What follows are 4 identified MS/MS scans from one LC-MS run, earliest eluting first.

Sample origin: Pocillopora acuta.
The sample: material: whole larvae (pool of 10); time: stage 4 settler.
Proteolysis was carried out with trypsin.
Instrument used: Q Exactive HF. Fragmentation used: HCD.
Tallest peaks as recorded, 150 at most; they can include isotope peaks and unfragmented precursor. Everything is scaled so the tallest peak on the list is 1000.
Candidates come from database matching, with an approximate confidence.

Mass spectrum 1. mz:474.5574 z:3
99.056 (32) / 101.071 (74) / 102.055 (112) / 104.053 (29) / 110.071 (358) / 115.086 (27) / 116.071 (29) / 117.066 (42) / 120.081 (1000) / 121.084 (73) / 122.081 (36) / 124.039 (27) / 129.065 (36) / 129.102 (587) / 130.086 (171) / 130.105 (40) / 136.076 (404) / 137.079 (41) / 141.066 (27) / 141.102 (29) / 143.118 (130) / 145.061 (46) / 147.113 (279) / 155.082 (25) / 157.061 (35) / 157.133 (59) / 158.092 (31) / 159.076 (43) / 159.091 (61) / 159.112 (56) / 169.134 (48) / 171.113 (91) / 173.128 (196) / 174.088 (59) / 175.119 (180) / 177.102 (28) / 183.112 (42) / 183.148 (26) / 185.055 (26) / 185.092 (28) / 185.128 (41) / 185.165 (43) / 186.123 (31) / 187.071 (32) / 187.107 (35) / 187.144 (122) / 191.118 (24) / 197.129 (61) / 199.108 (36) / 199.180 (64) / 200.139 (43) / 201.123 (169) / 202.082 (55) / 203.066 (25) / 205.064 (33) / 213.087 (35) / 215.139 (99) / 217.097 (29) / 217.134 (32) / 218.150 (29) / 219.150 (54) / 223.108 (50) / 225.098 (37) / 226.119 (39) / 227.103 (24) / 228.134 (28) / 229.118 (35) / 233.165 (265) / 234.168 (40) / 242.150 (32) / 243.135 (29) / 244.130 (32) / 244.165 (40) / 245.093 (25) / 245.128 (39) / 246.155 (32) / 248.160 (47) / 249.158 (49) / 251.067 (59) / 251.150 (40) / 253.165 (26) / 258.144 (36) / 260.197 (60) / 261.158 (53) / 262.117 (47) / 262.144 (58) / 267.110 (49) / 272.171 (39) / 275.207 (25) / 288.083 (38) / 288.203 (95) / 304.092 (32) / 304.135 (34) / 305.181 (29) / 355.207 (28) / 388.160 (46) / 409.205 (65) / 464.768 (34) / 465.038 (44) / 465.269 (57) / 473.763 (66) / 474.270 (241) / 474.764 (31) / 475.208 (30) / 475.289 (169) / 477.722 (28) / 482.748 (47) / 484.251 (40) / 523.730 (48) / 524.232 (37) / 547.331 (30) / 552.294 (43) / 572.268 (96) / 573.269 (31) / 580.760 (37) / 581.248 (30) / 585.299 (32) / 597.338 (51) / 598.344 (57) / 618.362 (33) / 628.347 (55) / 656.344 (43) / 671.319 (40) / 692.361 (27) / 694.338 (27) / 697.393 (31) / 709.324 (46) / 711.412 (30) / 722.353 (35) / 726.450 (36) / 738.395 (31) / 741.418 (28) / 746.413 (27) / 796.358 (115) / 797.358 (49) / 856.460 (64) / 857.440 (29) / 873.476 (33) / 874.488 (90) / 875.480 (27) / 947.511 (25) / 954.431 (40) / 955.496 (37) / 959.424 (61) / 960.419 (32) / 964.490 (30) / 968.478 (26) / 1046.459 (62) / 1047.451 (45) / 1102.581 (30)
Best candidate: LFNSYSHYFDK selected as M+1
ID confidence: 99%
Monoisotopic mass: 1419.6459 Da
Matched intensity: 41%
Bonds covered: 9 of 10
What each peak is: 110.071 [imm(H)], 120.081 [imm(F)], 121.084 [imm(F) M+1], 129.102 [y1-H2O], 130.086 [y1-NH3], 130.105 [y1-H2O M+1], 136.076 [imm(Y)], 137.079 [imm(Y) M+1], 147.113 [y1], 233.165 [a2], 234.168 [a2 M+1], 244.130 [y2-H2O], 261.158 [b2], 262.144 [y2], 388.160 [internal YSH], 409.205 [y3], 523.730 [y8++], 524.232 [y8++ M+1], 572.268 [y4], 573.269 [y4 M+1], 580.760 [y9++], 709.324 [y5], 796.358 [y6], 797.358 [y6 M+1], 959.424 [y7], 1046.459 [y8]

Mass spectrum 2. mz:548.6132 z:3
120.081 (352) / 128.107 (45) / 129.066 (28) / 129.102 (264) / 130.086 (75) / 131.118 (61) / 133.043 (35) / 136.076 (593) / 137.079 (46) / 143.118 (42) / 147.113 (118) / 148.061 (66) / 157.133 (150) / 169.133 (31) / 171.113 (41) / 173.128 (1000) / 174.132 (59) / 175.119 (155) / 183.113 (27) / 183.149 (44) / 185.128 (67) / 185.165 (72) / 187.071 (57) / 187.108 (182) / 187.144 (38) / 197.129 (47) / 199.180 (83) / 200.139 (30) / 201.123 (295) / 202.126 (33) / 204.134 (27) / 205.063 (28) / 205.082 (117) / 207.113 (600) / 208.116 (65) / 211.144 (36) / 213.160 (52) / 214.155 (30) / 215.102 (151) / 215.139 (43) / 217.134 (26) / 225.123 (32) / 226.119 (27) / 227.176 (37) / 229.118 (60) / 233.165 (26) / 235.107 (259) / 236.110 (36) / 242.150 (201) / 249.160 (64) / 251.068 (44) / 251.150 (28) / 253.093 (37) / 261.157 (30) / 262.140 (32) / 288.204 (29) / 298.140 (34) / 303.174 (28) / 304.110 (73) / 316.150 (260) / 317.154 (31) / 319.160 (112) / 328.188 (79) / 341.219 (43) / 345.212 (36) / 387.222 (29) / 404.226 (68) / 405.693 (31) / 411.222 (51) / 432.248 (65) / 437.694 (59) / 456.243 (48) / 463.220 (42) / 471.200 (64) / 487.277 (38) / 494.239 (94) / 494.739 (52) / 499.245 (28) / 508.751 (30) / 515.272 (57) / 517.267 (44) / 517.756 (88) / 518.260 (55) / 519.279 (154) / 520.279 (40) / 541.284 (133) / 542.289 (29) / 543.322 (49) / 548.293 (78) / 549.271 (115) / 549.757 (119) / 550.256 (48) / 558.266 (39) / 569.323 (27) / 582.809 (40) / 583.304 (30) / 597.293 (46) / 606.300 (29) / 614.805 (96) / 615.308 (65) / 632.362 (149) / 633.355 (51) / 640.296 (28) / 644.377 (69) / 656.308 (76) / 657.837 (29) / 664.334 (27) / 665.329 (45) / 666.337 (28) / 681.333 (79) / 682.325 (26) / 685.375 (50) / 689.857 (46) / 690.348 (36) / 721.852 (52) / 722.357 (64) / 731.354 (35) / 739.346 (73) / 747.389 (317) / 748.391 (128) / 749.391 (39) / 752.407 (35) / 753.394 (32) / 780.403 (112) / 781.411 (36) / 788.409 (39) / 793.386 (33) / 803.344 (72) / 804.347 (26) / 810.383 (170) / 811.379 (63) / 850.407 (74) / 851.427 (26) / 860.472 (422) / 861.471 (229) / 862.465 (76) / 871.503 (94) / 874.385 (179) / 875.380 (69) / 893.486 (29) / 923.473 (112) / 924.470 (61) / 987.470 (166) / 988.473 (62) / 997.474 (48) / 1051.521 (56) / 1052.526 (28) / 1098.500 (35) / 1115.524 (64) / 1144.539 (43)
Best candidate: SIDVLQLAM(+15.99)DHTQR selected as M+1
ID confidence: 99%
Monoisotopic mass: 1641.8145 Da
Matched intensity: 34%
Bonds covered: 12 of 13
What each peak is: 173.128 [a2], 174.132 [a2 M+1], 175.119 [y1], 183.113 [b2-H2O], 201.123 [b2], 202.126 [b2 M+1], 262.140 [y4-H2O++], 298.140 [b3-H2O], 303.174 [y2], 316.150 [b3], 317.154 [b3 M+1], 328.188 [internal IDV], 341.219 [internal VLQ], 404.226 [y3], 405.693 [y7-CH4SO++], 437.694 [y7++], 456.243 [internal DVLQ], 494.239 [y8++], 494.739 [y8++ M+1], 541.284 [y4], 542.289 [y4 M+1], 558.266 [y9++], 582.809 [y10-CH4SO++], 606.300 [y10-NH3++], 614.805 [y10++], 615.308 [y10++ M+1], 656.308 [y5], 664.334 [y11++], 689.857 [y12-CH4SO++], 721.852 [y12++], 722.357 [y12++ M+1], 739.346 [y6-CH4SO], 803.344 [y6], 804.347 [y6 M+1], 810.383 [y7-CH4SO], 811.379 [y7-CH4SO M+1], 874.385 [y7], 875.380 [y7 M+1], 923.473 [y8-CH4SO], 924.470 [y8-CH4SO M+1], 987.470 [y8], 988.473 [y8 M+1], 1051.521 [y9-CH4SO], 1052.526 [y9-CH4SO M+1], 1098.500 [y9-NH3], 1115.524 [y9]

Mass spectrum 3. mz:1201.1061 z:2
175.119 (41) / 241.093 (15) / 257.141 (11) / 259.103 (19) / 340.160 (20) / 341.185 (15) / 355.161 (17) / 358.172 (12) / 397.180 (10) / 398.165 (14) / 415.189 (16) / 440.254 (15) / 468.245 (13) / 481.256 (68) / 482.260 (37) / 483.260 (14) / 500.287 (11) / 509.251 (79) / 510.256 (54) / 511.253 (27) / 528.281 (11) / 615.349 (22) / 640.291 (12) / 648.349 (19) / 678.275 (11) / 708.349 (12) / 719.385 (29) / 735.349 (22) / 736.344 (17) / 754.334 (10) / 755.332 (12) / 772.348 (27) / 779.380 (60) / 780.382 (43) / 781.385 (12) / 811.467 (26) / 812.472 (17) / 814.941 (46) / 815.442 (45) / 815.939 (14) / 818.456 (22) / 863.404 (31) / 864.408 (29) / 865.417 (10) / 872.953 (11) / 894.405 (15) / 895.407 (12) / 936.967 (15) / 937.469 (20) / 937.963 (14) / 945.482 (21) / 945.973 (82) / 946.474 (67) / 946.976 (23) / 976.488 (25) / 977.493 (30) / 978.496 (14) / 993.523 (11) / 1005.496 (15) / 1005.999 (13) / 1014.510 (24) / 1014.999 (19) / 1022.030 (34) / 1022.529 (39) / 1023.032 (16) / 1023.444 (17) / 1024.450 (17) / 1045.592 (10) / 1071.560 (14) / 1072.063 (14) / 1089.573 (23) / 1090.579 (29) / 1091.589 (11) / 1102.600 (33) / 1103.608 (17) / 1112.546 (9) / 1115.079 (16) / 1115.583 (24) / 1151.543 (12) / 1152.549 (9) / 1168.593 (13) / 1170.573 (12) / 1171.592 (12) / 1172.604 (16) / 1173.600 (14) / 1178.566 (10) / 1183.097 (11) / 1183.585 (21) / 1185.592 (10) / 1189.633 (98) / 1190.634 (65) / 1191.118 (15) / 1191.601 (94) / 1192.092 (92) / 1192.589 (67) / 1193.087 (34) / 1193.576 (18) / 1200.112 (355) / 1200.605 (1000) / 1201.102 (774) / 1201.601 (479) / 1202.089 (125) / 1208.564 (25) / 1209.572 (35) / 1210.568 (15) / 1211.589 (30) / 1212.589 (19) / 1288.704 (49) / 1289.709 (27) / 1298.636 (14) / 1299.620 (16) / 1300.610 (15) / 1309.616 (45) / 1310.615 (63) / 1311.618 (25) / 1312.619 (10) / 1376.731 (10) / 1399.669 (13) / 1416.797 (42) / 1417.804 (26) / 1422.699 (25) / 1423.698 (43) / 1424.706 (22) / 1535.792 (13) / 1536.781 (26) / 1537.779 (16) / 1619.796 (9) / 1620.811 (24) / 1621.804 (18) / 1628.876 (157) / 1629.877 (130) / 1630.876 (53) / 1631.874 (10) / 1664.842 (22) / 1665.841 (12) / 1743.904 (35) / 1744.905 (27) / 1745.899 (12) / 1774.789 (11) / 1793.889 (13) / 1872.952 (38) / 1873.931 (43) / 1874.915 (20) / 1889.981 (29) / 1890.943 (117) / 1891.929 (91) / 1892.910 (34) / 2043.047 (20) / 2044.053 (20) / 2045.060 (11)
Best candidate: GNSVGIEDPDKVSGGGIVASSWLR selected as M+1
ID confidence: 99%
Monoisotopic mass: 2399.2081 Da
Matched intensity: 60%
Bonds covered: 17 of 23
What each peak is: 175.119 [y1], 241.093 [b3-H2O], 259.103 [b3], 340.160 [b4-H2O], 341.185 [internal PDK], 358.172 [b4], 397.180 [b5-H2O], 398.165 [b5-NH3], 415.189 [b5], 440.254 [internal PDKV], 500.287 [a6], 511.253 [b6-NH3], 528.281 [b6], 640.291 [b7-NH3], 648.349 [y5], 719.385 [y6], 735.349 [b16++], 754.334 [b8-H2O], 755.332 [b8-NH3], 772.348 [b8], 814.941 [y16++], 815.442 [y16++ M+1], 815.939 [y16++ M+2], 818.456 [y7], 936.967 [y18++], 937.469 [y18++ M+1], 937.963 [y18++ M+2], 993.523 [y19++], 1022.030 [y20++], 1022.529 [y20++ M+1], 1023.032 [y20++ M+2], 1045.592 [y10], 1071.560 [y21++], 1072.063 [y21++ M+1], 1102.600 [y11], 1103.608 [y11 M+1], 1115.079 [y22++], 1115.583 [y22++ M+1], 1172.604 [y12-NH3], 1173.600 [y12-NH3 M+1], 1189.633 [y12], 1190.634 [y12 M+1], 1191.601 [p-H2O++], 1200.605 [p++], 1201.102 [p++ M+1], 1201.601 [p++ M+2], 1211.589 [b12], 1212.589 [b12 M+1], 1288.704 [y13], 1289.709 [y13 M+1], 1298.636 [b13], 1416.797 [y14], 1417.804 [y14 M+1], 1628.876 [y16], 1629.877 [y16 M+1], 1630.876 [y16 M+2], 1631.874 [y16 M+3], 1743.904 [y17], 1744.905 [y17 M+1], 1745.899 [y17 M+2], 1872.952 [y18], 2043.047 [y20], 2044.053 [y20 M+1], 2045.060 [y20 M+2]

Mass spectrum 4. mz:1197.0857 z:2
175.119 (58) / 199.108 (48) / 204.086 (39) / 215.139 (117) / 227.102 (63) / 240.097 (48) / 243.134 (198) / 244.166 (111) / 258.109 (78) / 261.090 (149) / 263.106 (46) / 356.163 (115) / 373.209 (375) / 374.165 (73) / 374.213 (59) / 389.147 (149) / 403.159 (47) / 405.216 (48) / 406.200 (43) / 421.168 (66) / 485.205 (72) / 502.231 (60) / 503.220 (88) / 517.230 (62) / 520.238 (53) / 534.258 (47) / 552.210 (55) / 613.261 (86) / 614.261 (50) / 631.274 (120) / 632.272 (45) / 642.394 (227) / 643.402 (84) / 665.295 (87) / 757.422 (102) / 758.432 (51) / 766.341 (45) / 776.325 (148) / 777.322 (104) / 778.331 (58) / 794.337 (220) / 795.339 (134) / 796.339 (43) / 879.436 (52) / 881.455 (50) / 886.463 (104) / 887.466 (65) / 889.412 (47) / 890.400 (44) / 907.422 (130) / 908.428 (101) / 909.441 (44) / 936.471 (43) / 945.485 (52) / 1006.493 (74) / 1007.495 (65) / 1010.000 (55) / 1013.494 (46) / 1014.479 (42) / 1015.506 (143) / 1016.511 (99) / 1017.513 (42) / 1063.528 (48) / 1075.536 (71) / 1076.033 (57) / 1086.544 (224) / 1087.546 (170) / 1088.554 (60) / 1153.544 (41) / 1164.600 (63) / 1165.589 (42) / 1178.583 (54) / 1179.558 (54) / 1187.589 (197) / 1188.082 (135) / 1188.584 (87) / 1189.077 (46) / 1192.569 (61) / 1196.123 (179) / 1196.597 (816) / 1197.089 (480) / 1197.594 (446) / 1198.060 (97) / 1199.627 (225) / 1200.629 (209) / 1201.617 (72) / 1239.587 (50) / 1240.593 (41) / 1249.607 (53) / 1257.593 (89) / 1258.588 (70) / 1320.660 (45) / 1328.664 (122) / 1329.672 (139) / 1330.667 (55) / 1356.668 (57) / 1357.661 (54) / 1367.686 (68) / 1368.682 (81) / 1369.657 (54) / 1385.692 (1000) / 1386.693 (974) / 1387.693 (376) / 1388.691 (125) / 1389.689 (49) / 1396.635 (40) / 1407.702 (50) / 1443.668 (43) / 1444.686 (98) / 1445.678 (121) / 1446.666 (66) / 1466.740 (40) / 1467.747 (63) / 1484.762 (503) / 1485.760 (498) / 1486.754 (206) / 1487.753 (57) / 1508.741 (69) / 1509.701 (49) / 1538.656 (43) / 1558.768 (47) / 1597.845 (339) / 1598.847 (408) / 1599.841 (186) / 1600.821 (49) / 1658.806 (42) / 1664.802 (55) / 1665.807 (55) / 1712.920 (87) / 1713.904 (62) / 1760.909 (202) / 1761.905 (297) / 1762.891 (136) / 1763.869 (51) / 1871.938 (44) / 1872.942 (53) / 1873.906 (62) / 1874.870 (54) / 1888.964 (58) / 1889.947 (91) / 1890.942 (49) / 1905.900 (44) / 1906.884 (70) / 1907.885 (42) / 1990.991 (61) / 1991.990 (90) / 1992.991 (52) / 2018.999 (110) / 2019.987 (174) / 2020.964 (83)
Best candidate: ELMEQYLVGELAEEDRIPEK selected as M+2
ID confidence: 99%
Monoisotopic mass: 2390.1675 Da
Matched intensity: 65%
Bonds covered: 15 of 19
What each peak is: 199.108 [internal PE-CO], 215.139 [a2], 227.102 [internal PE], 240.097 [internal EQ-H2O], 243.134 [b2], 258.109 [internal EQ], 261.090 [internal ME], 356.163 [b3-H2O], 373.209 [y3], 374.213 [y3 M+1], 389.147 [internal MEQ], 405.216 [internal QYL], 485.205 [b4-H2O], 502.231 [internal LMEQ], 503.220 [b4], 534.258 [internal EQYL], 552.210 [internal MEQY], 613.261 [b5-H2O], 614.261 [b5-H2O M+1], 631.274 [b5], 632.272 [b5 M+1], 642.394 [y5], 643.402 [y5 M+1], 757.422 [y6], 766.341 [a6], 776.325 [b6-H2O], 777.322 [b6-H2O M+1], 778.331 [b6-H2O M+2], 794.337 [b6], 795.339 [b6 M+1], 796.339 [b6 M+2], 886.463 [y7], 887.466 [y7 M+1], 889.412 [b7-H2O], 890.400 [b7-NH3], 907.422 [b7], 908.428 [b7 M+1], 936.471 [y16-NH3++], 1006.493 [b8], 1007.495 [b8 M+1], 1010.000 [b17++], 1015.506 [y8], 1016.511 [y8 M+1], 1017.513 [y8 M+2], 1086.544 [y9], 1087.546 [y9 M+1], 1088.554 [y9 M+2], 1187.589 [p-NH3++], 1188.082 [p-NH3++ M+1], 1188.584 [p-NH3++ M+2], 1189.077 [p-NH3++ M+3], 1192.569 [b10], 1199.627 [y10], 1200.629 [y10 M+1], 1328.664 [y11], 1329.672 [y11 M+1], 1330.667 [y11 M+2], 1367.686 [y12-H2O], 1368.682 [y12-H2O M+1], 1385.692 [y12], 1386.693 [y12 M+1], 1387.693 [y12 M+2], 1388.691 [y12 M+3], 1466.740 [y13-H2O], 1467.747 [y13-NH3], 1484.762 [y13], 1485.760 [y13 M+1], 1486.754 [y13 M+2], 1487.753 [y13 M+3], 1597.845 [y14], 1598.847 [y14 M+1], 1599.841 [y14 M+2], 1760.909 [y15], 1761.905 [y15 M+1], 1871.938 [y16-NH3], 1872.942 [y16-NH3 M+1], 1888.964 [y16], 1905.900 [b16]